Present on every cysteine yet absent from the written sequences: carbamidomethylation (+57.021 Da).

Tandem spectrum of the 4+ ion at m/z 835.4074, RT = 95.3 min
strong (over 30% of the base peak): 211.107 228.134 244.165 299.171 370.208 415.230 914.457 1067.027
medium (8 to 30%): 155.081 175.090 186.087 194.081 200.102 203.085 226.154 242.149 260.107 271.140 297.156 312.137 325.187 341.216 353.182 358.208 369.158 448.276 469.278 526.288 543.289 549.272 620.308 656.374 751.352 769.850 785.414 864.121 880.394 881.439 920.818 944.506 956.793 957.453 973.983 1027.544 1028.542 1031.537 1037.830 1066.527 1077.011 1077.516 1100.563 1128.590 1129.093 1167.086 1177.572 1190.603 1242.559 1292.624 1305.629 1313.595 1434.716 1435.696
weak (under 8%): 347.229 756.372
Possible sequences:
1. VQAAVGPMTESLGQGQGQAAKDYIEELQGNPK with an aluminium ion in place of three protons (+23.958 Da); the site is not settled (tentative, 40%)
Interpreted peaks:
mz,ion
244.165,y2
358.208,y3
415.230,y4
543.289,y5
656.374,y6
785.414,y7
914.457,y8
1027.544,y9
1190.603,y10
1305.629,y11
1037.830,y30³⁺
228.134,b2
299.171,b3
370.208,b4
469.278,b5
226.154,y2-H2O
211.107,b2-NH3
353.182,b4-NH3
155.081,GP internal
186.087,GQ internal
200.102,QA internal
242.149,LQ internal
271.140,QAA internal
325.187,AVGP internal
1028.542,y9 iso1

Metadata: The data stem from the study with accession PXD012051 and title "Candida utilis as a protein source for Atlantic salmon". The sample comes from Salmo salar. Conditions of this sample: material: blood plasma. Proteolysis was carried out with trypsin. Measured on Q Exactive.